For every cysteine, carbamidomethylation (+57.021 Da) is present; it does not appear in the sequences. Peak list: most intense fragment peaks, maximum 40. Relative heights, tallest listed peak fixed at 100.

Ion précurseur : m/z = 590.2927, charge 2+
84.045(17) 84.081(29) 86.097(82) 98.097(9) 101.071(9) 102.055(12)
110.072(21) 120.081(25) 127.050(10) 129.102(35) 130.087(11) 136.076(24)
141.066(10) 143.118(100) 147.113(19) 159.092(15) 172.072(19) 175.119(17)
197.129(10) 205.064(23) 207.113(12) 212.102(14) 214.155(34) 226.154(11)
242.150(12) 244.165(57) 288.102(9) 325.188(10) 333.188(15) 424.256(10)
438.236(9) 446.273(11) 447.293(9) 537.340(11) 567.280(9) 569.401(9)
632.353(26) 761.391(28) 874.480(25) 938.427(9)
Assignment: M(ox)GTIEWLGTR (0.90)
Modified residues: oxidation on M1
Elemental formula: C51H82N14O16S
Calculated monoisotopic mass: 1178.5754 Da
Precursor error: -3.9 ppm
Intensity explained: 35%
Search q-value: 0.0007
Stretches of unproven order: M1-G2, G8-T9
Peak assignments:
175.12: y1
333.19: y3
446.27: y4
632.35: y5
761.39: y6
874.48: y7
205.06: b2
141.07: b2-CH4SO
288.10: b3-H2O
84.05: E-H2O immonium
86.10: L/I immonium
102.06: E immonium
159.09: W immonium

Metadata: The protease here was trypsin. Spectra were recorded on Q Exactive HF using HCD fragmentation.